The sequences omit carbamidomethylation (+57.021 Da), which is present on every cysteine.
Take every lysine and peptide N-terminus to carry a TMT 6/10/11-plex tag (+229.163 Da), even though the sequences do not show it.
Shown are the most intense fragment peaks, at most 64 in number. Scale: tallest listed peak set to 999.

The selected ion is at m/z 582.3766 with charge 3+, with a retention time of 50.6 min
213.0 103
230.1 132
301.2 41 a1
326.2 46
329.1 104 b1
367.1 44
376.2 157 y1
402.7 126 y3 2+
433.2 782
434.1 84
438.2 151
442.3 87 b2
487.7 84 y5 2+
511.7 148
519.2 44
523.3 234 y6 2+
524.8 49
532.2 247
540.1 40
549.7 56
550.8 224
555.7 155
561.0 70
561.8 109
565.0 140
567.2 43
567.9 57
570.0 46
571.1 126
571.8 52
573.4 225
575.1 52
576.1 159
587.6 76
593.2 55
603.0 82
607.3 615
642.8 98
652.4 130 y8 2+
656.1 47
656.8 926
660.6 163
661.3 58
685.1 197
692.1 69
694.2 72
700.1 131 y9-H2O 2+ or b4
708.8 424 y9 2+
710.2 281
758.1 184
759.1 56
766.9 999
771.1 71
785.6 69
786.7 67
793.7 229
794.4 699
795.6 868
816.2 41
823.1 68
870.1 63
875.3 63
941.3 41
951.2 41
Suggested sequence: VLEEAVAAKK 99%
PTMs: only the fixed ones | Formula: C71[13C]12H144N15[15N]3O21 | Theoretical neutral mass: 1744.1067 Da | Mass error: +0.7 ppm | Bonds covered: 6 of 9 | Taxon: Mus musculus | Precursor neutral mass: 1744.108 Da

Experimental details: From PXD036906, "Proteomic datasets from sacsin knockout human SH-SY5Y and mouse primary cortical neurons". The biological material was derived from Mus musculus. Peptides were generated by digestion with trypsin. Method used for fragmentation: CID. Fragment m/z values are accurate only to about 0.5.